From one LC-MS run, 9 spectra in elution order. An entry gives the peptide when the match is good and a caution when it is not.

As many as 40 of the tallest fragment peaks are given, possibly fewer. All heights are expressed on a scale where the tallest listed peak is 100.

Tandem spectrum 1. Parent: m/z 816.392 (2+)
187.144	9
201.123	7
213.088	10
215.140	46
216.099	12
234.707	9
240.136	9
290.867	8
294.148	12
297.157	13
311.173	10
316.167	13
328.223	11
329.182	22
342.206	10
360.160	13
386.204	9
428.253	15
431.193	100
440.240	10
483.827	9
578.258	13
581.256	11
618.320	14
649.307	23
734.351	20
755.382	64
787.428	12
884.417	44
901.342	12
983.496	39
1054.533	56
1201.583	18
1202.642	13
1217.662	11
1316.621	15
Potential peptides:
  (+26.02)-AAFDFAVEHQSVER | 0.90
Mods: an acetaldehyde adduct on the N-terminus
Monoisotopic mass: 1630.7740 Da
Share of listed intensity explained: 58%
Peak labels:
187.144	9	n/a
201.123	7	n/a
213.088	10	n/a
215.140	46	n/a
216.099	12	int(QS)
234.707	9	n/a
240.136	9	n/a
290.867	8	n/a
294.148	12	n/a
297.157	13	n/a
311.173	10	n/a
316.167	13	b3
328.223	11	n/a
329.182	22	n/a
342.206	10	n/a
360.160	13	n/a
386.204	9	y3-NH3
428.253	15	n/a
431.193	100	b4
440.240	10	n/a
483.827	9	n/a
578.258	13	b5
581.256	11	n/a
618.320	14	y5
649.307	23	b6
734.351	20	n/a
755.382	64	y6
787.428	12	n/a
884.417	44	y7
901.342	12	n/a
983.496	39	y8
1054.533	56	y9
1201.583	18	y10
1202.642	13	n/a
1217.662	11	n/a
1316.621	15	y11

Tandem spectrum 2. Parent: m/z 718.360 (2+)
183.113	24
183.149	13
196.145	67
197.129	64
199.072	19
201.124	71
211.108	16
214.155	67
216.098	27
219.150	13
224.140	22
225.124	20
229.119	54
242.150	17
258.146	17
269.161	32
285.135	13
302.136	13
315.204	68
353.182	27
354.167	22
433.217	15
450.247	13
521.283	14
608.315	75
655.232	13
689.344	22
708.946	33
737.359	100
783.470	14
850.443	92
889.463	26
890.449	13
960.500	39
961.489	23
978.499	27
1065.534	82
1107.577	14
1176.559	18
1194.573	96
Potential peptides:
  QIESQIESAFQR | 0.99
Mods: none
Formula: C61H98N18O22
Monoisotopic mass: 1434.7103 Da
Share of listed intensity explained: 55%
Peak labels:
183.113	24	n/a
183.149	13	n/a
196.145	67	n/a
197.129	64	n/a
199.072	19	n/a
201.124	71	n/a
211.108	16	n/a
214.155	67	a2
216.098	27	int(SQ)
219.150	13	n/a
224.140	22	b2-H2O
225.124	20	b2-NH3
229.119	54	n/a
242.150	17	b2
258.146	17	n/a
269.161	32	n/a
285.135	13	n/a
302.136	13	n/a
315.204	68	n/a
353.182	27	b3-H2O
354.167	22	b3-NH3
433.217	15	y3-NH3
450.247	13	y3
521.283	14	y4
608.315	75	y5
655.232	13	n/a
689.344	22	n/a
708.946	33	n/a
737.359	100	y6
783.470	14	n/a
850.443	92	y7
889.463	26	n/a
890.449	13	n/a
960.500	39	y8-H2O
961.489	23	n/a
978.499	27	y8
1065.534	82	y9
1107.577	14	n/a
1176.559	18	y10-H2O
1194.573	96	y10

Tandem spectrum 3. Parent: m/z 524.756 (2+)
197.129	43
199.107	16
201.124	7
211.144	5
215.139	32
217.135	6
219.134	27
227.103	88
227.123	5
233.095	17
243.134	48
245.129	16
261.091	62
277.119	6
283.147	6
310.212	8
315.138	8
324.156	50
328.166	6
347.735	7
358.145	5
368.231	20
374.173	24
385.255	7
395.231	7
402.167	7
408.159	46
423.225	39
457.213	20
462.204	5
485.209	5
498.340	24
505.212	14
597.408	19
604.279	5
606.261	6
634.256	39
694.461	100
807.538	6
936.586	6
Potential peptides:
  MEFPEPVIS | 0.98
Mods: none
Formula: C48H73N9O15S
Monoisotopic mass: 1047.4947 Da
Share of listed intensity explained: 39%
Peak labels:
197.129	43	n/a
199.107	16	n/a
201.124	7	y2-H2O
211.144	5	n/a
215.139	32	n/a
217.135	6	n/a
219.134	27	y2
227.103	88	n/a
227.123	5	n/a
233.095	17	a2
243.134	48	n/a
245.129	16	n/a
261.091	62	b2
277.119	6	n/a
283.147	6	n/a
310.212	8	int(PVI)
315.138	8	n/a
324.156	50	int(PEP)
328.166	6	n/a
347.735	7	n/a
358.145	5	n/a
368.231	20	n/a
374.173	24	int(EFP)
385.255	7	n/a
395.231	7	n/a
402.167	7	n/a
408.159	46	b3
423.225	39	int(PEPV)
457.213	20	n/a
462.204	5	n/a
485.209	5	n/a
498.340	24	n/a
505.212	14	b4
597.408	19	n/a
604.279	5	n/a
606.261	6	a5
634.256	39	b5
694.461	100	n/a
807.538	6	n/a
936.586	6	n/a

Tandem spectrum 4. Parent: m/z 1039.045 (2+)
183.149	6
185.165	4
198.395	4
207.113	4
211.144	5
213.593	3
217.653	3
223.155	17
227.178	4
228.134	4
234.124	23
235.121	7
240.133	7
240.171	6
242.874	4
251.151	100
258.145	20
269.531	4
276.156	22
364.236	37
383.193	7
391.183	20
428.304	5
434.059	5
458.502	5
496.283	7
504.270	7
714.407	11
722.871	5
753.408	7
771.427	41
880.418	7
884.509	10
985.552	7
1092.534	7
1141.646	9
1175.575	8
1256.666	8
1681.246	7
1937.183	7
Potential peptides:
  LHIGDGLDN(+0.98)GVTIGPLIDEK | 0.90
Mods: deamidation on N9
Formula: C91H149N23O32
Monoisotopic mass: 2076.0739 Da
Share of listed intensity explained: 74%
Peak labels:
183.149	6	int(PL-CO)
185.165	4	n/a
198.395	4	n/a
207.113	4	n/a
211.144	5	int(PL)
213.593	3	n/a
217.653	3	n/a
223.155	17	a2
227.178	4	int(LI)
228.134	4	n/a
234.124	23	n/a
235.121	7	n/a
240.133	7	n/a
240.171	6	n/a
242.874	4	n/a
251.151	100	b2
258.145	20	y2-H2O
269.531	4	n/a
276.156	22	y2
364.236	37	b3
383.193	7	n/a
391.183	20	y3
428.304	5	n/a
434.059	5	n/a
458.502	5	n/a
496.283	7	n/a
504.270	7	y4
714.407	11	y6
722.871	5	n/a
753.408	7	y7-H2O
771.427	41	y7
880.418	7	n/a
884.509	10	y8
985.552	7	y9
1092.534	7	b11
1141.646	9	y11
1175.575	8	b12-H2O
1256.666	8	y12
1681.246	7	n/a
1937.183	7	n/a

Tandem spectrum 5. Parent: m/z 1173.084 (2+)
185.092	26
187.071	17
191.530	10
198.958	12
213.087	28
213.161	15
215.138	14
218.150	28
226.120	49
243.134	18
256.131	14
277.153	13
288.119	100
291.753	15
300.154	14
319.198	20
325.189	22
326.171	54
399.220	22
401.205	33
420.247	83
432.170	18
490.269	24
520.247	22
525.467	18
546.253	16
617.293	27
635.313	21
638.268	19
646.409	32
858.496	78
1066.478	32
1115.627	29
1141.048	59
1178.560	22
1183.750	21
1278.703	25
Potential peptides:
  TGELYAYMHYGVTPDLLTTAK at M+1 | 0.99
Mods: none
Formula: C107H162N24O33S
Monoisotopic mass: 2343.1457 Da
Share of listed intensity explained: 68%
Peak labels:
185.092	26	int(PD-CO)
187.071	17	int(GE)
191.530	10	n/a
198.958	12	n/a
213.087	28	int(PD)
213.161	15	n/a
215.138	14	int(LT)
218.150	28	y2
226.120	49	n/a
243.134	18	int(EL)
256.131	14	n/a
277.153	13	int(LY)
288.119	100	b3
291.753	15	n/a
300.154	14	int(GEL)
319.198	20	y3
325.189	22	n/a
326.171	54	int(PDL)
399.220	22	n/a
401.205	33	b4
420.247	83	y4
432.170	18	int(YMH)
490.269	24	n/a
520.247	22	n/a
525.467	18	n/a
546.253	16	b5-H2O
617.293	27	b6-H2O
635.313	21	b6
638.268	19	n/a
646.409	32	y6
858.496	78	y8
1066.478	32	b9
1115.627	29	y11
1141.048	59	n/a
1178.560	22	n/a
1183.750	21	n/a
1278.703	25	y12

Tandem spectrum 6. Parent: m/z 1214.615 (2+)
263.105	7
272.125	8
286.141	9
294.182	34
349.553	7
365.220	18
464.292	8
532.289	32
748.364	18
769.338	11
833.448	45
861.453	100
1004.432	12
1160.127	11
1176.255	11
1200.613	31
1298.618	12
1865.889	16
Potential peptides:
  RFLDESLPLENGSYQDVVAFK at M+1 | 0.70
  RFLDESLPLEN(+0.98)GSYQDVVAFK | 0.20
Peak labels (first sequence):
263.105	7	n/a
272.125	8	n/a
286.141	9	n/a
294.182	34	y2
349.553	7	n/a
365.220	18	y3
464.292	8	y4
532.289	32	b4
748.364	18	b6
769.338	11	n/a
833.448	45	a7
861.453	100	b7
1004.432	12	n/a
1160.127	11	n/a
1176.255	11	n/a
1200.613	31	n/a
1298.618	12	n/a
1865.889	16	n/a

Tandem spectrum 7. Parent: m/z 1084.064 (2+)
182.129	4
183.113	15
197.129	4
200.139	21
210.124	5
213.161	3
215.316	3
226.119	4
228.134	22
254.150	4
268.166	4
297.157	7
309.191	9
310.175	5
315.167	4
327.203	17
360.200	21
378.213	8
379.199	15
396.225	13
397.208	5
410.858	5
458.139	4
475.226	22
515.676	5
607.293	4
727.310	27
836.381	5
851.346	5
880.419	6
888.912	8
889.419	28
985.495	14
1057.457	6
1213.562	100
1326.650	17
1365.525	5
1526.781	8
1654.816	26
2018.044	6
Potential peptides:
  QVVSVGASLIPFLEHDDANR | 0.90
Mods: none
Formula: C95H151N27O31
Monoisotopic mass: 2166.1069 Da
Share of listed intensity explained: 66%
Peak labels:
182.129	4	n/a
183.113	15	n/a
197.129	4	n/a
200.139	21	a2
210.124	5	b2-H2O
213.161	3	n/a
215.316	3	n/a
226.119	4	n/a
228.134	22	b2
254.150	4	n/a
268.166	4	n/a
297.157	7	n/a
309.191	9	b3-H2O
310.175	5	b3-NH3
315.167	4	int(SVGA)
327.203	17	b3
360.200	21	y3
378.213	8	n/a
379.199	15	n/a
396.225	13	b4-H2O
397.208	5	b4-NH3
410.858	5	n/a
458.139	4	n/a
475.226	22	y4
515.676	5	n/a
607.293	4	y10++
727.310	27	y6
836.381	5	n/a
851.346	5	n/a
880.419	6	n/a
888.912	8	n/a
889.419	28	n/a
985.495	14	n/a
1057.457	6	n/a
1213.562	100	y10
1326.650	17	y11
1365.525	5	n/a
1526.781	8	y13
1654.816	26	y15
2018.044	6	n/a

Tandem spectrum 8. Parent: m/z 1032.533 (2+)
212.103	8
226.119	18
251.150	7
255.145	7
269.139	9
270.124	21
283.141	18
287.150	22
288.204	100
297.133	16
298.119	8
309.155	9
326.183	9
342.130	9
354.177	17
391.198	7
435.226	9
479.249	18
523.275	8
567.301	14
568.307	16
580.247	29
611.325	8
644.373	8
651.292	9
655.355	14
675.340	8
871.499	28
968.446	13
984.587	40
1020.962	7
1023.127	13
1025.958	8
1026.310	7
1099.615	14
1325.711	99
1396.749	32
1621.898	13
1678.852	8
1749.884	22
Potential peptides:
  QWAGPGAAPEDIGGIVAADLR | 0.90
Mods: none
Formula: C91H142N26O29
Monoisotopic mass: 2063.0436 Da
Share of listed intensity explained: 63%
Peak labels:
212.103	8	int(GPG)
226.119	18	int(AGP)
251.150	7	n/a
255.145	7	n/a
269.139	9	n/a
270.124	21	n/a
283.141	18	int(AGPG)
287.150	22	a2
288.204	100	y2
297.133	16	b2-H2O
298.119	8	b2-NH3
309.155	9	n/a
326.183	9	n/a
342.130	9	int(PED)
354.177	17	n/a
391.198	7	n/a
435.226	9	n/a
479.249	18	n/a
523.275	8	n/a
567.301	14	n/a
568.307	16	n/a
580.247	29	b6-NH3
611.325	8	n/a
644.373	8	y6
651.292	9	b7-NH3
655.355	14	n/a
675.340	8	n/a
871.499	28	y9
968.446	13	n/a
984.587	40	y10
1020.962	7	n/a
1023.127	13	n/a
1025.958	8	n/a
1026.310	7	n/a
1099.615	14	y11
1325.711	99	y13
1396.749	32	y14
1621.898	13	n/a
1678.852	8	n/a
1749.884	22	n/a

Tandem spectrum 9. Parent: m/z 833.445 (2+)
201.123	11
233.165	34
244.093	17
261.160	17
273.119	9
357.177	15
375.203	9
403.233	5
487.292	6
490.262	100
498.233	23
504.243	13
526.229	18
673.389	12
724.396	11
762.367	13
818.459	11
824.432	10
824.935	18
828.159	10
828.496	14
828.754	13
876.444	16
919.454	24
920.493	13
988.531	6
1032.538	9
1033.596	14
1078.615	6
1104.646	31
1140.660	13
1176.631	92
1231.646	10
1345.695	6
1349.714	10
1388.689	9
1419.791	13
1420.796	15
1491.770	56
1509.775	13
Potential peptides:
  FINELLPVIDSLDR and a sodium ion in place of a proton (+21.982 Da), position not fixed by the fragments | 0.40
Peak labels:
201.123	11	int(SL)
233.165	34	a2
244.093	17	n/a
261.160	17	b2
273.119	9	y2-NH3
357.177	15	n/a
375.203	9	b3
403.233	5	y3
487.292	6	n/a
490.262	100	y4
498.233	23	a4
504.243	13	n/a
526.229	18	b4
673.389	12	n/a
724.396	11	n/a
762.367	13	n/a
818.459	11	n/a
824.432	10	precursor-H2O++
824.935	18	precursor-NH3++
828.159	10	n/a
828.496	14	n/a
828.754	13	n/a
876.444	16	n/a
919.454	24	n/a
920.493	13	n/a
988.531	6	n/a
1032.538	9	n/a
1033.596	14	n/a
1078.615	6	n/a
1104.646	31	n/a
1140.660	13	y10
1176.631	92	b10
1231.646	10	n/a
1345.695	6	n/a
1349.714	10	n/a
1388.689	9	n/a
1419.791	13	n/a
1420.796	15	n/a
1491.770	56	b13
1509.775	13	n/a

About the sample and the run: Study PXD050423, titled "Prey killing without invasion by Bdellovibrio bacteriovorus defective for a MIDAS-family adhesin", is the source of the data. Conditions of this sample: organism: Escherichia coli prey with Bdellovibrio bacteriovorus predator; strain: B. bacteriovorus HD100 Δbd0875 on E. coli S17-1; material: empty bdelloplasts enriched by Percoll gradient; genotype: predator deletion of bd0875 (MIDAS adhesin). Protease: trypsin. Instrument: Q Exactive (fragmentation by HCD).